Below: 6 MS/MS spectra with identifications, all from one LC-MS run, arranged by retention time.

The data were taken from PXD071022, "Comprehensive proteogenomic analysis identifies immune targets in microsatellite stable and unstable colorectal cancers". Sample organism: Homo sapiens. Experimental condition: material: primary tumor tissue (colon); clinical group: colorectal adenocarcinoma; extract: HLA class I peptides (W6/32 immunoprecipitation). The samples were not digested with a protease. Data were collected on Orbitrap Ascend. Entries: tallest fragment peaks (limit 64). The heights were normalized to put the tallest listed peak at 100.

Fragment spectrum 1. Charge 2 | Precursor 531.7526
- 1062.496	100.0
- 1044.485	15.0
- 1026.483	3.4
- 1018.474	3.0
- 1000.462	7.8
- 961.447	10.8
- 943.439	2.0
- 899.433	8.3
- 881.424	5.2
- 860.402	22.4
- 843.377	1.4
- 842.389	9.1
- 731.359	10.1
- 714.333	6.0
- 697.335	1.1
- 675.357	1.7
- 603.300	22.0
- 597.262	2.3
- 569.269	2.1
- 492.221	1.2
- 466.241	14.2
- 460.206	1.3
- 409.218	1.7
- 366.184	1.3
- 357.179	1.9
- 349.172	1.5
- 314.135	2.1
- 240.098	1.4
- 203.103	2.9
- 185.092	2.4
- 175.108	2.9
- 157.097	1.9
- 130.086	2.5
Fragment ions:
1062.496,precursor
860.402,y_7
603.300,y_5
466.241,y_4
961.447,y_8
731.359,y_6
842.389,y_7-H2O
714.333,y_6-NH3
881.424,b_8
175.108,a_2
203.103,b_2
185.092,b_2-H2O
597.262,b_5
314.135,b_3-H2O
569.269,a_5
943.439,y_8-H2O
409.218,y_3
843.377,y_7-NH3
366.184,y_6(2+)
460.206,b_4
Peptide candidates: {"TTEQHGARY": "very strong, 99%"}
Formula: C44H67N15O16
Source protein: Tapasin (TAPBP, O15533)
Residues the ladder does not order: A7-R8

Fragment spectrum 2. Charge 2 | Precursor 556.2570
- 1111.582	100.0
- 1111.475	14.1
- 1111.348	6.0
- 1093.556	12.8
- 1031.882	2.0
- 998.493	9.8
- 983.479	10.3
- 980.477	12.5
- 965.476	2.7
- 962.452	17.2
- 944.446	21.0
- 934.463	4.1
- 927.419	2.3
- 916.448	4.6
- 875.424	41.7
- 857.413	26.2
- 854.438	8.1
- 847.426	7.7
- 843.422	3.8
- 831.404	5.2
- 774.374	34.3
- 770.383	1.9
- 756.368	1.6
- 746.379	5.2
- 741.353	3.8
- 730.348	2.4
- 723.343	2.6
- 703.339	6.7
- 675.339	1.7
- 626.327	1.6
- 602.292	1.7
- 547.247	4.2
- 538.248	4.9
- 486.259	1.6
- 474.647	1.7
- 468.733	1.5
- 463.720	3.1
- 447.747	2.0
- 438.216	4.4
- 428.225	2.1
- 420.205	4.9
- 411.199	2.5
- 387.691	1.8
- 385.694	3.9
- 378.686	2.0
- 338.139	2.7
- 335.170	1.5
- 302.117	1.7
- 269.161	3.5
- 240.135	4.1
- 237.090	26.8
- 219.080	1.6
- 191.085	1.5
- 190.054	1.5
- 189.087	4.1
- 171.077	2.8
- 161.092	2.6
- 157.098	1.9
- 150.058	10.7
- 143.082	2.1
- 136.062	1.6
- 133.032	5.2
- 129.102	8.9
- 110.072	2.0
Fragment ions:
875.424,b_9
774.374,b_8
237.090,y_2
857.413,b_9-H2O
944.446,b_10-H2O
962.452,b_10
150.058,y_1
847.426,a_9
703.339,b_7
746.379,a_8
438.216,b_9(2+)
547.247,precursor-H2O(2+)
934.463,a_10
189.087,internal ST
171.077,internal ST-H2O
338.139,y_3
161.092,internal ST-CO
411.199,b_4-NH3
927.419,y_9
428.225,b_4
378.686,b_8-H2O(2+)
157.098,a_2
387.691,b_8(2+)
602.292,b_6
675.339,a_7
756.368,b_8-H2O
219.080,y_2-H2O
Peptide candidates: {"SPSRSSTATSM": "very strong, 99%"}
Formula: C42H74N14O19S
Source protein: Soluble scavenger receptor cysteine-rich domain-containing protein SSC5D (SSC5D, A1L4H1)
Residues the ladder does not order: S1-P2, S3-R4
Probably mixed in: KEIDKNDHL [z=2] - y_2 269.161, b_4 486.259, y_5 626.327, y_6 741.353, b_7 843.422, y_7 854.438, b_8 980.477, y_8 983.479

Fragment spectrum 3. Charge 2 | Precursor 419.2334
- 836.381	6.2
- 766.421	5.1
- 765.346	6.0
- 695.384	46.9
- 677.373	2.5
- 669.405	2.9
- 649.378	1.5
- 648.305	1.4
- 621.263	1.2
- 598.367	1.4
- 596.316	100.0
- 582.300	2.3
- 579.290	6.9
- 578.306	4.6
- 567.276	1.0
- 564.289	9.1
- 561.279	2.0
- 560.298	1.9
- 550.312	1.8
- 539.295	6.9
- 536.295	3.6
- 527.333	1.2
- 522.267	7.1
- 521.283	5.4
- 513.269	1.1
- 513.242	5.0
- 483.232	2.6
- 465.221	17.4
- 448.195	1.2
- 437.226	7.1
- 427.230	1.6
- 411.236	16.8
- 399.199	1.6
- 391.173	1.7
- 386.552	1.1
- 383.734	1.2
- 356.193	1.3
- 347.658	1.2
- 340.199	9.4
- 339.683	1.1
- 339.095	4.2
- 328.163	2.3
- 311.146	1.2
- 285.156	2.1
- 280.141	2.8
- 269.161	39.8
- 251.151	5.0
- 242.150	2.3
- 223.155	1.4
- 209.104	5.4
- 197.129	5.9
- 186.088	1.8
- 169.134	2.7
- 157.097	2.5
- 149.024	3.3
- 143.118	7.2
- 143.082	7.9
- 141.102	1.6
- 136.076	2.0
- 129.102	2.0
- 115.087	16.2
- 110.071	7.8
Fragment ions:
596.316,y_6
695.384,y_7
269.161,y_2
411.236,y_4
115.087,a_2
340.199,y_3
143.082,b_2
110.071,H immonium
522.267,y_5-NH3
579.290,y_6-NH3
539.295,y_5
209.104,internal AH
766.421,y_8
251.151,y_2-H2O
280.141,internal AAH
157.097,internal VG
242.150,b_3
328.163,internal GQAA
285.156,internal VGQ
129.102,internal VG-CO
186.088,internal GQ
427.230,b_5
356.193,internal AVGQ
339.683,y_7-NH3(2+)
Peptide candidates: {"AAVGQAAHL": "very strong, 99%"}
Formula: C36H60N12O11
Source protein: Cytochrome P450 1B1 (CYP1B1, Q16678)
Residues the ladder does not order: H8-L9

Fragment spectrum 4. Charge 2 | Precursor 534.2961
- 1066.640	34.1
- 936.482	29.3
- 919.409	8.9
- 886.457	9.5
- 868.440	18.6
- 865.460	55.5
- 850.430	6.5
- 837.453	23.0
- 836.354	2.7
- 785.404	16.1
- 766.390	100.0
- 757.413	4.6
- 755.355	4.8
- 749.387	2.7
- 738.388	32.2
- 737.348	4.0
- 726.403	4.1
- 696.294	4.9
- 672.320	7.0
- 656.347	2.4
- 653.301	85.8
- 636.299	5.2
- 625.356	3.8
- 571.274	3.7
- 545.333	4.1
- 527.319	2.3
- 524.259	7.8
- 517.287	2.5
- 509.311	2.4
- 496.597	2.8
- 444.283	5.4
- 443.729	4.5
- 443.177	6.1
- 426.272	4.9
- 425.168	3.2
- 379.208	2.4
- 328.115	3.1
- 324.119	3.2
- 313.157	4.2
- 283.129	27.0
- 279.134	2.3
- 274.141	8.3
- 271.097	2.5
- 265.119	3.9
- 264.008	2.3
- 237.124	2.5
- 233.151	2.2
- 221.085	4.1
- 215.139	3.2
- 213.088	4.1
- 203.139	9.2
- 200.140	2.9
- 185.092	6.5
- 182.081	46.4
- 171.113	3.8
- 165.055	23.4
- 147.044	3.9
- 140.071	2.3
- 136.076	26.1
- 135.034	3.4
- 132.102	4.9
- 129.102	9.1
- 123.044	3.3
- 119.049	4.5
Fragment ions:
766.390,b_6
653.301,b_5
865.460,b_7
738.388,a_6
936.482,b_8
203.139,y_2
524.259,b_4
132.102,y_1
Peptide candidates: {"RETHEIVAL": "very strong, 98%"}
Formula: C46H78N14O15
Source protein: Cyclin-dependent kinase 5 (CDK5, Q00535)
Residues the ladder does not order: R1-H4

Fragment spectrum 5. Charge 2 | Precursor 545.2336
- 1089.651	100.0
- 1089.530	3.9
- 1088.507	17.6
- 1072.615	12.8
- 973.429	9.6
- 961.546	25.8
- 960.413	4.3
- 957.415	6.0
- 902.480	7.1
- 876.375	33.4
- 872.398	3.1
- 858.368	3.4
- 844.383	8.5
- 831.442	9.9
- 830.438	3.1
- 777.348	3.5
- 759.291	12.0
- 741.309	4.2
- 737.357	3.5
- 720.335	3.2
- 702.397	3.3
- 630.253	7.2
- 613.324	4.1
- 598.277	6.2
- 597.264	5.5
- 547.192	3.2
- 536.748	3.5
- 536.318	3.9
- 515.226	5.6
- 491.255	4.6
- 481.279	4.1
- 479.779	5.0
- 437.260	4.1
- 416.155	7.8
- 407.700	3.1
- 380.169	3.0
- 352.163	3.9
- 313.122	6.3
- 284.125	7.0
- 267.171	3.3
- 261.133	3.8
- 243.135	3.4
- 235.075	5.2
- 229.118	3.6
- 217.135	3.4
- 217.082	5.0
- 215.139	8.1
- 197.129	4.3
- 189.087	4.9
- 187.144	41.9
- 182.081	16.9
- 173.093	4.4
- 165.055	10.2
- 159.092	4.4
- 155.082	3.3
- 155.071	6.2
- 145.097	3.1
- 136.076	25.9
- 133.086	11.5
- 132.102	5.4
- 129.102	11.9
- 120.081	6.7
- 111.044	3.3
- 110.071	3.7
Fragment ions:
136.076,Y immonium
182.081,y_1
284.125,b_3-H2O
313.122,y_2
173.093,b_2
777.348,b_7
155.082,b_2-H2O
547.192,y_4
145.097,a_2
Peptide candidates: {"ATELQSM(ox)MY": "strong, 90%"}
Formula: C45H72N10O17S2
Source protein: Transcription initiation protein SPT3 homolog (SUPT3H, O75486)
Residues the ladder does not order: A1-T2, E3-Q5, S6-M7

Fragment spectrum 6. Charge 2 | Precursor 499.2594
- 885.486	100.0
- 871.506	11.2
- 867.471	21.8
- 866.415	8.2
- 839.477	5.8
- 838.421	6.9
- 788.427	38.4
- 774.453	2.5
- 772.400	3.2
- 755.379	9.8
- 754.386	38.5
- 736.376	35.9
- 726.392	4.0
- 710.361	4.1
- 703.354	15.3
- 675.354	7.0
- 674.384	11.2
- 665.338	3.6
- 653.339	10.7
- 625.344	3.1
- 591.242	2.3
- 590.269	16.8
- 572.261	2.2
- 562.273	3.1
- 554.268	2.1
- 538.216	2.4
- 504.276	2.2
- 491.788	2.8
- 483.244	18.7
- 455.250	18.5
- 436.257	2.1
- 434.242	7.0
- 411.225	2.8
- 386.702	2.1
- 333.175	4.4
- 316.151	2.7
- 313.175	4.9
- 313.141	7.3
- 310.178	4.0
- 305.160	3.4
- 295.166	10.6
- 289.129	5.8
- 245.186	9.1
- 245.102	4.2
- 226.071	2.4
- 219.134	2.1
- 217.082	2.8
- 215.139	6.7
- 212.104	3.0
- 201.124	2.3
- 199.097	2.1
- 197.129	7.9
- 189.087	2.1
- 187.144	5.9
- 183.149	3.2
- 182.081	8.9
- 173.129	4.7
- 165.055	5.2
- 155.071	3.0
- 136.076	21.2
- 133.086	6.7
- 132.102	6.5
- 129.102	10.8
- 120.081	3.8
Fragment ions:
136.076,Y immonium
590.269,b_5
703.354,b_6
295.166,y_2
866.415,b_7
675.354,a_6
838.421,a_7
132.102,y_1
173.129,a_2
562.273,a_5
316.151,b_3
201.124,b_2
572.261,b_5-H2O
Peptide candidates: {"LSDHHIYL": "strong, 95%"}
Formula: C46H68N12O13
Source protein: Fructose-bisphosphate aldolase A (ALDOA, P04075)
Residues the ladder does not order: L1-S2